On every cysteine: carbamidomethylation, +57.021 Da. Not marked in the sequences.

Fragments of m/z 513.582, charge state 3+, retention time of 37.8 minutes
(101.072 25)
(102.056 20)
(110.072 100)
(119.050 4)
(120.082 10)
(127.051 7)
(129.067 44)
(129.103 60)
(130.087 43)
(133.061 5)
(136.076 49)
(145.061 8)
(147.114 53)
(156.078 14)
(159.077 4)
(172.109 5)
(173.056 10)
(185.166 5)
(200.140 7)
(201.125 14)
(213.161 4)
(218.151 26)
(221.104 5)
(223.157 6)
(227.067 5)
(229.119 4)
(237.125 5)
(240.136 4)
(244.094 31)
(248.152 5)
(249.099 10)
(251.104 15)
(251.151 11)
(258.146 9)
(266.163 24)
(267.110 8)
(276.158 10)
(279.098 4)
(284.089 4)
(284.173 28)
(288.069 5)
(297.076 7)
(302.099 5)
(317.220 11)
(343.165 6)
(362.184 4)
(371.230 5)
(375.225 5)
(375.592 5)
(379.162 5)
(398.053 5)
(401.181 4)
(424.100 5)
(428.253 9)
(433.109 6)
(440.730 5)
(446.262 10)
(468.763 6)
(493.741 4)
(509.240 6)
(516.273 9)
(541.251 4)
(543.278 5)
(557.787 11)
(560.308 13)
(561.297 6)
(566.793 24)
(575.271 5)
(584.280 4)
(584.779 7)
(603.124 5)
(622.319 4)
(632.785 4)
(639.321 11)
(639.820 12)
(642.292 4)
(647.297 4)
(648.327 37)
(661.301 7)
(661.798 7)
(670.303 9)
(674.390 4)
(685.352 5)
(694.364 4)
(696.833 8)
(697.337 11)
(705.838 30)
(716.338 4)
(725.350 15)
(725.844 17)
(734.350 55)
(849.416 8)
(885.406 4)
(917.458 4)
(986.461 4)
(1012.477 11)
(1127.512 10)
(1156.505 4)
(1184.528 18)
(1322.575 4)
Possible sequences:
  AGDYTYREGLEHK (99%)
Calculated mass: 1537.7161 Da
Intensity explained: 62%
Cleavages seen: 7 of 12
Protein match: Zinc finger CCCH domain-containing protein 7B (ZC3H7B, Q9UGR2)
Precursor neutral mass: 1537.724 Da
Matched peaks: 147.114 [y1], 284.173 [y2], 516.273 [y8++], 566.793 [y9++], 648.327 [y10++], 705.838 [y11++], 734.350 [y12++], 129.067 [b2], 244.094 [b3], 129.103 [y1-H2O], 130.087 [y1-NH3], 266.163 [y2-H2O], 557.787 [y9-H2O++], 639.321 [y10-H2O++], 696.833 [y11-H2O++], 725.350 [y12-H2O++], 725.844 [y12-NH3++], 101.072 [a2], 145.061 [internal GD-CO], 173.056 [internal GD], 249.099 [internal EH-H2O], 251.104 [internal DY-CO], 267.110 [internal EH], 279.098 [internal DY], 102.056 [immonium E], 110.072 [immonium H], 136.076 [immonium Y], 639.820 [y10-H2O++ 13C], 697.337 [y11-H2O++ 13C]

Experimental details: Organism of origin: Homo sapiens. Sample details: method: Q Exactive, LC-MS/MS. The enzyme used for digestion was trypsin. Method used for fragmentation: HCD.